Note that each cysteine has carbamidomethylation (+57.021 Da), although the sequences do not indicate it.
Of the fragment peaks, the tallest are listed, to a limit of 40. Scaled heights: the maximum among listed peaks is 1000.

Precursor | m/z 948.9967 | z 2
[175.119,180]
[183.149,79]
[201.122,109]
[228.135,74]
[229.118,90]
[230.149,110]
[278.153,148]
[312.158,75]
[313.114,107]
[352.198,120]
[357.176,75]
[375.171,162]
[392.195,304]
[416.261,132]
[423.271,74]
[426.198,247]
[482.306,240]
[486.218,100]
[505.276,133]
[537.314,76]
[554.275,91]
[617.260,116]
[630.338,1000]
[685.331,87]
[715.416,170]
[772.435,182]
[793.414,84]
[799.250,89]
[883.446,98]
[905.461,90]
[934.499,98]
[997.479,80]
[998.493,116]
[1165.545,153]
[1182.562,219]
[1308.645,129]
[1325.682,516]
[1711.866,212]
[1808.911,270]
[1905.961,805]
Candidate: LGDGTKPDVNQGPLINMK (0.90)
Elemental formula: C81H137N23O27S
Monoisotopic mass: 1895.9775 Da
Share of listed intensity explained: 36%
Source protein: Aldehyde dehydrogenase domain-containing protein (g.20142, A0A1B6FCG2)
Position in protein: 348-365
Precursor neutral mass: 1895.979 Da
Stretches of unproven order: L1-K6, P7-V9, P13-L14, M17-K18
Identified fragments: 278.153 -> y2, 392.195 -> y3, 505.276 -> y4, 715.416 -> y6, 772.435 -> y7, 1325.682 -> y12, 883.446 -> b9, 997.479 -> b10, 1182.562 -> b12, 375.171 -> y3-17, 1308.645 -> y12-17, 426.198 -> b5-18, 554.275 -> b11-18^2, 1165.545 -> b12-17

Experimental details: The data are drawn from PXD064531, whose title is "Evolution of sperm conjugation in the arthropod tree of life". Sample details: organism: Cuerna striata; material: spermatostyles (pooled from several males); extract: SDS-PAGE gel slice, in-gel tryptic digest; fraction: gel slice 3. The protease used was trypsin. The measurements were made on Orbitrap Fusion Lumos.